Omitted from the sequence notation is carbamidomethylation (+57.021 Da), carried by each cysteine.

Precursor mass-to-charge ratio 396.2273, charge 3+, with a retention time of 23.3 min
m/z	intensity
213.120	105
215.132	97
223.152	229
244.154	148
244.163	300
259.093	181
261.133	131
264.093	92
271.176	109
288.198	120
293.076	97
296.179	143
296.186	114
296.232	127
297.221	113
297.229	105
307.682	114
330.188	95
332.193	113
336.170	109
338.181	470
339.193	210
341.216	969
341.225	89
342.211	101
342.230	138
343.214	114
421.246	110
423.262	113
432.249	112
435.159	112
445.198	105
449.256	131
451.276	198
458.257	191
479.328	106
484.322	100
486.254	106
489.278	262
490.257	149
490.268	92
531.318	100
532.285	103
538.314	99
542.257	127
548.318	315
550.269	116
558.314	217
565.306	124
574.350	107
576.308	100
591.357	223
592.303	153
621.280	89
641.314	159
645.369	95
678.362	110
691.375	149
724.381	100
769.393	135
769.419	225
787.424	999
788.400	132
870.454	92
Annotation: {"a3": 244.163, "b7^2": 342.211, "y8-H2O^2": 449.256, "y8^2": 458.257, "y4-H2O": 486.254, "y10^2": 558.314, "internal PVSEEV": 641.314, "y7-H2O": 769.419, "y7": 787.424}
Top hit: ASLKPVSEEVK
Reliability: 90%
Molecular formula: C52H91N13O18
Matched intensity: 23%
Backbone bonds with an ion: 4 of 10
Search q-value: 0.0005
Protein match: Uncharacterized protein (NEF87_004051, A0ABY6HWK5)
Organism: Candidatus Lokiarchaeum
Precursor neutral mass: 1185.660 Da
Residues the ladder does not order: S2-L3, P5-S7, E8-K11

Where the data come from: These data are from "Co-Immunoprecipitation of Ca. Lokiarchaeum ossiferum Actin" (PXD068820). The sample was sourced from Candidatus Lokiarchaeum ossiferum. The enzyme used for digestion was trypsin. Instrument = timsTOF HT.